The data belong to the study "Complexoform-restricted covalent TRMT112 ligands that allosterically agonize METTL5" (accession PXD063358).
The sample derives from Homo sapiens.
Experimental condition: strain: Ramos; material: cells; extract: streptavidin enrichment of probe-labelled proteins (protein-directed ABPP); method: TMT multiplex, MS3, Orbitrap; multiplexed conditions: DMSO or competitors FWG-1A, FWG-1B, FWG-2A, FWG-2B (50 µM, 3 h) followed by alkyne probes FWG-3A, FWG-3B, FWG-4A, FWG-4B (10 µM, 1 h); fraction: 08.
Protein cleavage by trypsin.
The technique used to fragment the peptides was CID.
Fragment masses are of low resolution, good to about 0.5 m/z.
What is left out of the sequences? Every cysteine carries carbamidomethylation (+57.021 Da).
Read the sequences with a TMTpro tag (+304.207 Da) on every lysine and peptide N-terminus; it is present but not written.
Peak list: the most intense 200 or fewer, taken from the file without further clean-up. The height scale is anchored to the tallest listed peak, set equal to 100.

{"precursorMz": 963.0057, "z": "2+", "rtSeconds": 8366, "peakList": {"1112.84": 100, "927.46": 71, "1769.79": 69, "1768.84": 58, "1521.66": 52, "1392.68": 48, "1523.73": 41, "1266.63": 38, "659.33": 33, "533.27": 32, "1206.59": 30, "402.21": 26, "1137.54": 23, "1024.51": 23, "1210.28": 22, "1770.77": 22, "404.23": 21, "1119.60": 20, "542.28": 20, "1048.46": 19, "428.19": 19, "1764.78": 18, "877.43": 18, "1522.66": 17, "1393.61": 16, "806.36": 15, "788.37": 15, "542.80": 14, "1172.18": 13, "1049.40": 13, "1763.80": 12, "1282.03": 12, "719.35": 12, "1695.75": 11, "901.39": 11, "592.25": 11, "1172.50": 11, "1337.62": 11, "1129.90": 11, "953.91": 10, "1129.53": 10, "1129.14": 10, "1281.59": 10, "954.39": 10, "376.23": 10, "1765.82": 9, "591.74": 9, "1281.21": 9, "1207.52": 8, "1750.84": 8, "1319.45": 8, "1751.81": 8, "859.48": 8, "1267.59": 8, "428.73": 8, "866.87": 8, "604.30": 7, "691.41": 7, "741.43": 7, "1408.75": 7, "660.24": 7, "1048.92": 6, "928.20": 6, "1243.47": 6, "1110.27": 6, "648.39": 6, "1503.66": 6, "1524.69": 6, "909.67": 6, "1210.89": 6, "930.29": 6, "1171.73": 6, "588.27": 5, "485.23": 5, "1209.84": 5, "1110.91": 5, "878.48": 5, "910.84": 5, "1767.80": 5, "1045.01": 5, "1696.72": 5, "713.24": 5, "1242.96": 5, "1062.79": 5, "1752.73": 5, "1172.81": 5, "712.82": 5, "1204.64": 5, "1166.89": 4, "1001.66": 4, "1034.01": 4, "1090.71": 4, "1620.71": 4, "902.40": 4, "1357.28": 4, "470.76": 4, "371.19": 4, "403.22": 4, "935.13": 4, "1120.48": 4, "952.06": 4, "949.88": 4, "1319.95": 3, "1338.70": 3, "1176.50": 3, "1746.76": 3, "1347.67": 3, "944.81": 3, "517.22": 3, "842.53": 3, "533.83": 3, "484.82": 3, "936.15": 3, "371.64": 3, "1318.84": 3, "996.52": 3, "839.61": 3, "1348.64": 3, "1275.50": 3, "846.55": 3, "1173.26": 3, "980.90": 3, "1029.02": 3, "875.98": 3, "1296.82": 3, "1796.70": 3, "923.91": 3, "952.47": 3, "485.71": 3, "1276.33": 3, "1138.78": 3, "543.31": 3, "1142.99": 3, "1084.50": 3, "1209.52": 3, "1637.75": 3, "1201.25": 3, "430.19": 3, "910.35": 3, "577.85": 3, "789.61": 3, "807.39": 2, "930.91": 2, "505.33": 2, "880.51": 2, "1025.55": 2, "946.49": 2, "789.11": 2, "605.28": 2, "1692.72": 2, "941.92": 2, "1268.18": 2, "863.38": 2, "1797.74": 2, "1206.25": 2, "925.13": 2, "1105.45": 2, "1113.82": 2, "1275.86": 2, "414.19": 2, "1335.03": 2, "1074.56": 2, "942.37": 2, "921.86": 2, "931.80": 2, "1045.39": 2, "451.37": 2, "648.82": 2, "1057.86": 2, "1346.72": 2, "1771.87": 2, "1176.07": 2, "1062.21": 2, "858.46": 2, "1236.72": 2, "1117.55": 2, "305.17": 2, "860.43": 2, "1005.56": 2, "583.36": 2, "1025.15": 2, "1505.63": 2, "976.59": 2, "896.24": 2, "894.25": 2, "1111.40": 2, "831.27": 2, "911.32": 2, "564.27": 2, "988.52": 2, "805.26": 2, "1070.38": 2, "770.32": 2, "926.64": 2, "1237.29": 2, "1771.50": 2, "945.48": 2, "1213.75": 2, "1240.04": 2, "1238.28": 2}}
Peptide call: VEWSAFLEAADNLR
Confidence: near certain, 99%
Elemental formula: C81[13C]7H134N20[15N]2O26; Explained intensity: 40%; Cleavages seen: 13 of 13; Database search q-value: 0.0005; Protein: Multifunctional methyltransferase subunit TRM112-like protein (TRMT112, Q9UI30); Organism: Homo sapiens; Neutral mass: 1923.997 Da
Peak assignments:
402.21,y3
517.22,y4
588.27,y5
659.33,y6
901.39,y8
1048.46,y9
1206.59,y11
1392.68,y12
1521.66,y13
404.23,b1
533.27,b2
719.35,b3
806.36,b4
877.43,b5
1024.51,b6
1137.54,b7
1266.63,b8
1337.62,b9
1408.75,b10
1523.73,b11
1637.75,b12
1750.84,b13
770.32,y7-H2O
1503.66,y13-H2O
859.48,b5-H2O
1620.71,b12-NH3
376.23,a1
505.33,a2
691.41,a3
996.52,a6
788.37,y7 or b4-H2O
1119.60,y10 or b7-H2O
953.91,parent-H2O++
403.22,y3 iso1
660.24,y6 iso1
807.39,b4 iso1
860.43,b5-H2O iso1
878.48,b5 iso1
902.40,y8 iso1
1207.52,y11 iso1
1267.59,b8 iso1
1338.70,b9 iso1
1393.61,y12 iso1
1522.66,y13 iso1
1524.69,b11 iso1
1751.81,b13 iso1